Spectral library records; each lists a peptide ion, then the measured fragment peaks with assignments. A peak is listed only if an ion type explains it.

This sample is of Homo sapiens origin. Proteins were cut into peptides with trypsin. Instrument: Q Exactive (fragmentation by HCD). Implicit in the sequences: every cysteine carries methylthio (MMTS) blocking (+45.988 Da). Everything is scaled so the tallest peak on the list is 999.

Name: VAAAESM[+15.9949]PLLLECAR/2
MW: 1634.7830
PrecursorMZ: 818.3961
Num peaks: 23
143.08 83 int AA
143.12 109 a2
171.11 253 b2
175.12 76 y1
201.09 78 int AE
242.15 351 b3
272.12 78 int AAE
285.19 66 a4
313.19 100 b4
343.16 92 int AAAE
395.15 80 y3
524.20 111 y4
637.28 183 y5
750.37 148 y6
786.40 149 p-CH4SO²⁺
960.50 999 y8
1043.54 95 y9-CH4SO
1107.54 107 y9
1130.57 218 y10-CH4SO
1194.57 167 y10
1259.61 118 y11-CH4SO
1323.62 105 y11
1394.65 58 y12
Reliability: 0.99

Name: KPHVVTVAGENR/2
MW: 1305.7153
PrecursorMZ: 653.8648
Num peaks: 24
110.07 249 imm(H)
175.12 71 y1
209.14 265 int HV-CO
226.16 394 b2
235.12 340 int PH
237.13 464 int HV
289.16 208 y2
334.19 95 int PHV
336.20 86 int HVV
345.20 198 b3-H2O
363.21 100 b3
433.25 42 int PHVV
462.28 145 b4
475.23 72 y4
541.29 999 y10²⁺
546.27 144 y5
561.35 54 b5
589.82 358 y11²⁺
644.86 604 p-H2O²⁺
746.38 360 y7
845.45 896 y8
944.52 464 y9
1081.57 383 y10
1178.63 87 y11
Reliability: 0.99